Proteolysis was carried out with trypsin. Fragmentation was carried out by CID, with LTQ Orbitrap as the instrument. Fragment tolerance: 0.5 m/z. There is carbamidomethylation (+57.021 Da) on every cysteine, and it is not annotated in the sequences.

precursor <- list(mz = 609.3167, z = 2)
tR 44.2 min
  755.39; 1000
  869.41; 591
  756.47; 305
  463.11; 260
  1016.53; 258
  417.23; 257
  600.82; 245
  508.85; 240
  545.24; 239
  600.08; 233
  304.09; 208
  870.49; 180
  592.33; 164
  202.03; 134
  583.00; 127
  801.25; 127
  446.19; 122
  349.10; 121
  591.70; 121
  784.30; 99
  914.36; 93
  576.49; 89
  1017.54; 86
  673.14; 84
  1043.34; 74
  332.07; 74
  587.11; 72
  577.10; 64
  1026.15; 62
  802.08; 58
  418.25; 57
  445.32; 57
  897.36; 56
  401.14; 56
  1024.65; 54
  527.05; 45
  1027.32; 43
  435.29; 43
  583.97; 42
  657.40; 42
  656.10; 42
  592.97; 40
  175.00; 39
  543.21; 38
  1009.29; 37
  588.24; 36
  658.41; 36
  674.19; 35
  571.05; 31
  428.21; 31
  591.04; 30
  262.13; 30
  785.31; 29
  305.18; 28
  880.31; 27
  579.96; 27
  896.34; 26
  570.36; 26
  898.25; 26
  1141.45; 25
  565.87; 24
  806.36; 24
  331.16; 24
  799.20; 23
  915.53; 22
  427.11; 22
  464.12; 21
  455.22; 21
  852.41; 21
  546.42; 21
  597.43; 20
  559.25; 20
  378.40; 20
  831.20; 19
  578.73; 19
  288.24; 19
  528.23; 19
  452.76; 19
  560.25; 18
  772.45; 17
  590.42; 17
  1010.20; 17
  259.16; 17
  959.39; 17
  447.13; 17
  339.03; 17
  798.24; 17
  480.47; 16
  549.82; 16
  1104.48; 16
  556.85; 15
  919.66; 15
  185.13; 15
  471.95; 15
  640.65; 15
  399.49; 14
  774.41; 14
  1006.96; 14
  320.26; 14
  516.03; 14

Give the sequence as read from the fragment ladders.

A neutral mass of 1216.619 Da follows from the precursor at m/z 609.3167 with charge 2+.

y ladder, starting at 19.018 for water plus a proton, read from the C-terminus:
y1 175.00: +155.98 = R
y2 304.09: +129.09 = E
y3 417.23: +113.14 = L/I
y4 545.24: +128.01 = K/Q
y6 755.39: +210.15 = a gap (could be L/I + P, in either order)
y7 869.41: +114.02 = N
y8 1016.53: +147.12 = F
From the final y ion to the full peptide (MH+): 201.10 = a gap (could be N + S, in either order)

b-ion ladder, read starting at the N-terminus, from a single proton (1.007):
b2 202.03: +201.02 = a gap (could be N + S, in either order)
b3 349.10: +147.07 = F
b4 463.11: +114.01 = N
b6 673.14: +210.03 = a gap (could be L/I + P, in either order)
b7 801.25: +128.11 = K/Q
b8 914.36: +113.11 = L/I
b9 1043.34: +128.98 = E
From the final b ion to the full peptide (MH+, water subtracted): 156.28 = R

So far the sequence reads [gap 201.02]FN[gap 210.03](K/Q)LER, with masses in place of the unread parts. Any L could be I.

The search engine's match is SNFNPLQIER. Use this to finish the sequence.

The gap of 201.02 is SN, calculated 201.075.
The gap of 210.03 is PL, calculated 210.137.
The peptide's calculated mass is 1216.620 Da.

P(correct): 99%
Assignments:
y1: 175.00
b2: 202.03
y2: 304.09
b3-H2O: 331.16
b3-NH3: 332.07
b3: 349.10
y3: 417.23
y3 isotope: 418.25
b4-NH3: 446.19
b4-NH3 isotope: 447.13
b4: 463.11
b4 isotope: 464.12
y8++: 508.85
b5-NH3: 543.21
y4: 545.24
y4 isotope: 546.42
y9++: 565.87
p-H2O++: 600.08
b6: 673.14
b6 isotope: 674.19
y6: 755.39
y6 isotope: 756.47
b7-NH3: 784.30
b7-NH3 isotope: 785.31
b7: 801.25
b7 isotope: 802.08
y7-NH3: 852.41
y7: 869.41
y7 isotope: 870.49
b8-H2O: 896.34
b8-NH3: 897.36
b8-NH3 isotope: 898.25
b8: 914.36
b8 isotope: 915.53
y8: 1016.53
y8 isotope: 1017.54
b9: 1043.34